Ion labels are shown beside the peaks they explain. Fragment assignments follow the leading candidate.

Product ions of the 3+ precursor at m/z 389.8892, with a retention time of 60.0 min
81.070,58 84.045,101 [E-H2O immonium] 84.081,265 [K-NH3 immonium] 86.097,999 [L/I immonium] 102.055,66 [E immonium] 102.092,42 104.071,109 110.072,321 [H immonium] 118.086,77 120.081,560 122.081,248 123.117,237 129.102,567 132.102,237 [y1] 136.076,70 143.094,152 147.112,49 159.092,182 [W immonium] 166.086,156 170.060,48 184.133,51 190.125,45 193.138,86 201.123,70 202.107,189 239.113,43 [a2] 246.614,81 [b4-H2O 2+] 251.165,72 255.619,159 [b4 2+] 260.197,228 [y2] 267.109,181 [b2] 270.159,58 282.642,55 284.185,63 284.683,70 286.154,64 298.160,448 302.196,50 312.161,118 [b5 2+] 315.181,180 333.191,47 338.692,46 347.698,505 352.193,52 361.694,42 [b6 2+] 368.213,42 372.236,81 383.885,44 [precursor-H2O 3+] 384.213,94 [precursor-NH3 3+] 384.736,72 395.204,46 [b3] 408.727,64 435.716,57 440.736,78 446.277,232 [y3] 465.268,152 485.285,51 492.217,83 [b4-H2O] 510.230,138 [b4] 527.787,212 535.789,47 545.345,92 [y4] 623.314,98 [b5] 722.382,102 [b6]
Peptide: HEKDLVWKL
Estimated probability: 99%
Elemental formula: C55H86N14O14 | Theoretical neutral mass: 1166.6448 Da | Intensity explained: 42% | Backbone bonds with an ion: 7 of 8 | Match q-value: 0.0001 | Neutral mass: 1166.646 Da | Order not shown by the fragments: H1-E2

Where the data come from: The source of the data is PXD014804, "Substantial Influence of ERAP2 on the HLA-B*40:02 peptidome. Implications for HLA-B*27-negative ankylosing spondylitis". Biological source: Homo sapiens. Sample conditions: strain: HMy2.C1R transfected with HLA-B*40:02; material: B lymphoblastoid cells; extract: HLA class I-bound peptides (W6/32 immunoaffinity, acid elution). The peptides were analyzed without enzymatic digestion. Tandem mass spectra were obtained on Q Exactive by means of HCD fragmentation.